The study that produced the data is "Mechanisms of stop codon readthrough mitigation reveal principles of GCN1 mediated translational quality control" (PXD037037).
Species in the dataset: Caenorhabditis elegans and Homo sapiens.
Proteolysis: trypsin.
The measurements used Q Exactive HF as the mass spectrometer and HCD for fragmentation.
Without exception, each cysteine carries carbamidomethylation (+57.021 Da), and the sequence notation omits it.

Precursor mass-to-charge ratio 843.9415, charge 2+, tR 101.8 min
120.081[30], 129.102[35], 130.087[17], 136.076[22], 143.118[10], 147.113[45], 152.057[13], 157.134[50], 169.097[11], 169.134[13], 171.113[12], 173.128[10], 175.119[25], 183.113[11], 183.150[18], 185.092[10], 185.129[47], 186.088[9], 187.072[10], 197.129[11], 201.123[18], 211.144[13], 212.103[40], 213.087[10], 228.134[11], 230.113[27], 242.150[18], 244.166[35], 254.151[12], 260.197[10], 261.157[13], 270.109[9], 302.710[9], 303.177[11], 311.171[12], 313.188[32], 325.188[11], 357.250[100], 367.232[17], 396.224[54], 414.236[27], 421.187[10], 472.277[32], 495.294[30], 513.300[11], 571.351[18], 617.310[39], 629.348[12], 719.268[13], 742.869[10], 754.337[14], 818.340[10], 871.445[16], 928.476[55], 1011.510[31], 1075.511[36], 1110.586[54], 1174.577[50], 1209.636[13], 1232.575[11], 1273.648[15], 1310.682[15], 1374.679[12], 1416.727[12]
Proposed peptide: ALQTVVM(ox)GGQDVDPLK
Est. probability: 99%
Mods: oxidation on M7 | Theoretical neutral mass: 1685.8658 Da | Intensity explained: 68% | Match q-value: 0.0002 | Protein: Atypical kinase coq-8, mitochondrial (coq-8, Q18486) | Position in protein: 48-63 | Observed mass: 1685.868 Da | Residues whose order the peaks leave open: A1-L2, G9-D11
Ion assignments:
120.081[30] (unknown), 129.102[35] (y1-H2O), 130.087[17] (y1-NH3), 136.076[22] (unknown), 143.118[10] (unknown), 147.113[45] (y1), 152.057[13] (unknown), 157.134[50] (a2), 169.097[11] (unknown), 169.134[13] (unknown), 171.113[12] (unknown), 173.128[10] (int(TV-CO)), 175.119[25] (unknown), 183.113[11] (int(TV-H2O)), 183.150[18] (int(PL-CO)), 185.092[10] (int(DP-CO)), 185.129[47] (b2), 186.088[9] (int(GQ)), 187.072[10] (unknown), 197.129[11] (unknown), 201.123[18] (int(TV)), 211.144[13] (int(PL)), 212.103[40] (int(QT-H2O)), 213.087[10] (int(DP)), 228.134[11] (unknown), 230.113[27] (int(QT)), 242.150[18] (int(LQ)), 244.166[35] (unknown), 254.151[12] (unknown), 260.197[10] (y2), 261.157[13] (unknown), 270.109[9] (unknown), 302.710[9] (unknown), 303.177[11] (unknown), 311.171[12] (unknown), 313.188[32] (b3), 325.188[11] (unknown), 357.250[100] (y3), 367.232[17] (unknown), 396.224[54] (b4-H2O), 414.236[27] (b4), 421.187[10] (unknown), 472.277[32] (y4), 495.294[30] (b5-H2O), 513.300[11] (b5), 571.351[18] (y5), 617.310[39] (unknown), 629.348[12] (unknown), 719.268[13] (unknown), 742.869[10] (y14-H2O++), 754.337[14] (unknown), 818.340[10] (unknown), 871.445[16] (y8), 928.476[55] (y9), 1011.510[31] (y10-CH4SO), 1075.511[36] (y10), 1110.586[54] (y11-CH4SO), 1174.577[50] (y11), 1209.636[13] (unknown), 1232.575[11] (unknown), 1273.648[15] (y12), 1310.682[15] (unknown), 1374.679[12] (unknown), 1416.727[12] (unknown)